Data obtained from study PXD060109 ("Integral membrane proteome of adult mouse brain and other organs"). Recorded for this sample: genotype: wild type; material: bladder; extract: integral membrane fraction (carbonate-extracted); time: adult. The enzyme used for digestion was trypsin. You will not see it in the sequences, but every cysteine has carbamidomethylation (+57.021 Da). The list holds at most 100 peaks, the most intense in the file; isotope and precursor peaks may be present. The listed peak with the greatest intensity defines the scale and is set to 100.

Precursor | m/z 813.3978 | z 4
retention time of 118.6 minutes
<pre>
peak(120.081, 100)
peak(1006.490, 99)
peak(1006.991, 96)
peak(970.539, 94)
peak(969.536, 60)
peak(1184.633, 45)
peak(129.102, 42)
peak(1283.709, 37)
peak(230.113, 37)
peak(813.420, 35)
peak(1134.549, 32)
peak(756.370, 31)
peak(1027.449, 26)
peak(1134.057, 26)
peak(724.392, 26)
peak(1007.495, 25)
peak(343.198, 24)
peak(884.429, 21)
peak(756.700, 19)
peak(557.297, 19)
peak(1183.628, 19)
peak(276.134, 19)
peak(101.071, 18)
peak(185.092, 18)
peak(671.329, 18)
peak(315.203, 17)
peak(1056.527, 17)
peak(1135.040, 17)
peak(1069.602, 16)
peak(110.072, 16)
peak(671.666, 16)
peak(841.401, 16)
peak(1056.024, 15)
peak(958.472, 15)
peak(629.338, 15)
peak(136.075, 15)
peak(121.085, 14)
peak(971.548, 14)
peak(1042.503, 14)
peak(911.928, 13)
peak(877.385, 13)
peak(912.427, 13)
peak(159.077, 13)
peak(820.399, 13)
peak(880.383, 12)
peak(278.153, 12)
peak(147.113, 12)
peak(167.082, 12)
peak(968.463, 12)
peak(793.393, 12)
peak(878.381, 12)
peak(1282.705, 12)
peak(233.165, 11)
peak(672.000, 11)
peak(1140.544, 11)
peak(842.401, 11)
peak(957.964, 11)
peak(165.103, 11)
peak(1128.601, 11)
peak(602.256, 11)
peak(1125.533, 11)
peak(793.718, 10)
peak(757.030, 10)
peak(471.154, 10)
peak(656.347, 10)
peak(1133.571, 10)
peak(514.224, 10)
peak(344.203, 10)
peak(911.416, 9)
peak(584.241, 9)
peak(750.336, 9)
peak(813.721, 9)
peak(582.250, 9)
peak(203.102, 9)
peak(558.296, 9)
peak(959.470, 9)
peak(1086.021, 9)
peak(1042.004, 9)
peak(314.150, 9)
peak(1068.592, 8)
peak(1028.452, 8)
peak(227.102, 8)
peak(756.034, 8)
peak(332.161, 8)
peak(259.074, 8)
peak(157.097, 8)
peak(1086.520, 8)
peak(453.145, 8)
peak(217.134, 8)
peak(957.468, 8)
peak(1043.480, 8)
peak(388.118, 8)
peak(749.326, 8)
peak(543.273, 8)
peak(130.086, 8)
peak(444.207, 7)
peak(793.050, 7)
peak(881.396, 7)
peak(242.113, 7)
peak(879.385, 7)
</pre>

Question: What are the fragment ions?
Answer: 629.34 y6; 820.40 y14^2; 884.43 y15^2 +Q; 957.96 y16^2 +F; 1006.49 y17^2 +P; 671.33 y17^3; 1056.02 y18^2 +V; 582.25 b6; 880.38 b9 +PSN; 1027.45 b10 +F; 1140.54 b11 +I; 165.10 y3-H2O^2; 185.09 a2; 242.11 int(SPG); 101.07 Q immonium; 120.08 F immonium; 121.09 F immonium M+1; 671.67 y17^3 M+1; 672.00 y17^3 M+2; 958.47 y16^2 M+1; 1006.99 y17^2 M+1; 1007.50 y17^2 M+2; 1028.45 b10 M+1; 1056.53 y18^2 M+1

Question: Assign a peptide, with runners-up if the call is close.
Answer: DPSPGQPSNFIVPFQEQAWQRPDGQPATR (prob. 99%)
Apparently also in the isolation window: TGAIVDVPVGEELLGR/2 at m/z 812.95, with 159.08 b2; 230.11 b3; 343.20 b4; 969.54 y9; 1183.63 y11; 1282.71 y12